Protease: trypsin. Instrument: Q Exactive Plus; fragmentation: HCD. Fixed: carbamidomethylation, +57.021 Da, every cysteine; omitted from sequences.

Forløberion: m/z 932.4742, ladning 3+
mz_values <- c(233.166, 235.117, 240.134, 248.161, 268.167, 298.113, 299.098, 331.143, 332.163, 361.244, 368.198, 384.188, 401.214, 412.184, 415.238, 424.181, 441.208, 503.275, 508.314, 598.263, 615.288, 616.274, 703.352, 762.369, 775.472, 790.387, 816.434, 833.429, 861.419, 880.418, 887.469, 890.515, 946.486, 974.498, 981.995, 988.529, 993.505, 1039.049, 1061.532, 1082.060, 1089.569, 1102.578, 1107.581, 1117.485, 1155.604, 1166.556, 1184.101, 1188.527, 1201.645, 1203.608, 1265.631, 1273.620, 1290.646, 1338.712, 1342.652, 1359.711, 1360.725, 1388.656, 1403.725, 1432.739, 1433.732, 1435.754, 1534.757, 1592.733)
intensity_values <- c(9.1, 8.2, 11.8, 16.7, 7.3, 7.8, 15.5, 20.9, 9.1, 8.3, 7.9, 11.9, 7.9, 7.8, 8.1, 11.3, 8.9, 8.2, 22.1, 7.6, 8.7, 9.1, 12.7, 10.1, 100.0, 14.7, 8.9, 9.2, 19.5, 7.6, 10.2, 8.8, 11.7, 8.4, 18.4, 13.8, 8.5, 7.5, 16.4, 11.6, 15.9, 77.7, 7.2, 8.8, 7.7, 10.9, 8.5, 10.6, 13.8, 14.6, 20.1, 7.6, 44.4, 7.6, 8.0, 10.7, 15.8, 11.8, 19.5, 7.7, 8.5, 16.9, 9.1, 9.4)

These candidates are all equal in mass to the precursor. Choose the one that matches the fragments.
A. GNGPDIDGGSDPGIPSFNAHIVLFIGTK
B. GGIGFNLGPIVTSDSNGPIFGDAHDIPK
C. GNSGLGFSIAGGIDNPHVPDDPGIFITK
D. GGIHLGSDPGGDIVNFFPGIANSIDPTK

The answer is C, GNSGLGFSIAGGIDNPHVPDDPGIFITK. In terms of matched b and y ions, the counts are 1 for A, 0 for B, 16 for C and 1 for D.

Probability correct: 99%
Interpreted peaks: PH internal at 235.117 | y2 at 248.161 | PGI internal at 268.167 | b4-H2O at 298.113 | b4-NH3 at 299.098 | y3 at 361.244 | b5-NH3 at 412.184 | PGIF internal at 415.238 | y9(2+) at 503.275 | y4 at 508.314 | b7-H2O at 615.288 | b7-NH3 at 616.274 | y7 at 775.472 | b9 at 833.429 | y8 at 890.515 | y18(2+) at 946.486 | y19(2+) at 981.995 | y21(2+) at 1082.060 | y10 at 1102.578 | y22(2+) at 1155.604 | y23(2+) at 1184.101 | y11 at 1201.645 | b26-H2O(2+) at 1265.631 | y12 at 1338.712 | b15-H2O at 1342.652 | y13 at 1435.754
Likely interfering peptide: AVCMLSNTTAIAEAWAR [z=2] - b3 at 331.143 | y6 at 703.352 | y7 at 816.434 | y8 at 887.469 | y9 at 988.529 | y10 at 1089.569 | y11 at 1203.608 | y12 at 1290.646 | y13 at 1403.725